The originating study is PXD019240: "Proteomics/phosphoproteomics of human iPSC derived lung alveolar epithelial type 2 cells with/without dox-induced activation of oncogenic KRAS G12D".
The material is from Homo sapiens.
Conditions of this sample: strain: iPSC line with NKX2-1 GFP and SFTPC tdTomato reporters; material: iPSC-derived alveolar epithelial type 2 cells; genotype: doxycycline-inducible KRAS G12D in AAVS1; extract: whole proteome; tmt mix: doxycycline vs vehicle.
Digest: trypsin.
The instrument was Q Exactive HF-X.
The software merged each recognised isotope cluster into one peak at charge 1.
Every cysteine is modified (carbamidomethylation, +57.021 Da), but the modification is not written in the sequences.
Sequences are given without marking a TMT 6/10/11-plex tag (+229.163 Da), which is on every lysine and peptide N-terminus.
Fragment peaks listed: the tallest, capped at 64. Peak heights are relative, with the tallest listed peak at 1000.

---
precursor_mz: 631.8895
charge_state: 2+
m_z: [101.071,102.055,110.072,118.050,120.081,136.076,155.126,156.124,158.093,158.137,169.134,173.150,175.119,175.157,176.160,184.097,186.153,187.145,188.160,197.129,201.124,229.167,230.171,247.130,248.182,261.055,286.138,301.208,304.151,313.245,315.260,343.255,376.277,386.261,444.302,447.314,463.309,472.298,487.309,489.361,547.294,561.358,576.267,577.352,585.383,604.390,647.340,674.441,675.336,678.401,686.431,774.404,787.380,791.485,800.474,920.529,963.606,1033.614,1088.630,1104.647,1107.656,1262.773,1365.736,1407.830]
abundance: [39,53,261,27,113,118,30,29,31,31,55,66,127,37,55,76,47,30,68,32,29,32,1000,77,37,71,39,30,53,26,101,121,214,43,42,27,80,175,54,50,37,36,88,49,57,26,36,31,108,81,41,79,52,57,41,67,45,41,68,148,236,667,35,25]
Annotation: 102.055 = imm(E), 230.171 = whole tag, 315.260 = a1, 343.255 = b1, 376.277 = y1, 444.302 = a2, 463.309 = y2, 472.298 = b2, 577.352 = y3, 585.383 = b3, 678.401 = y4, 686.431 = b4, 791.485 = y5, 800.474 = b5, 920.529 = y6, 1262.773 = prec
Proposed sequence: LELTNSK
Posterior probability: 80%
Other candidates: LEITNSK, 15%
I/L variants: identical fragment masses.
Precursor neutral mass: 1261.764 Da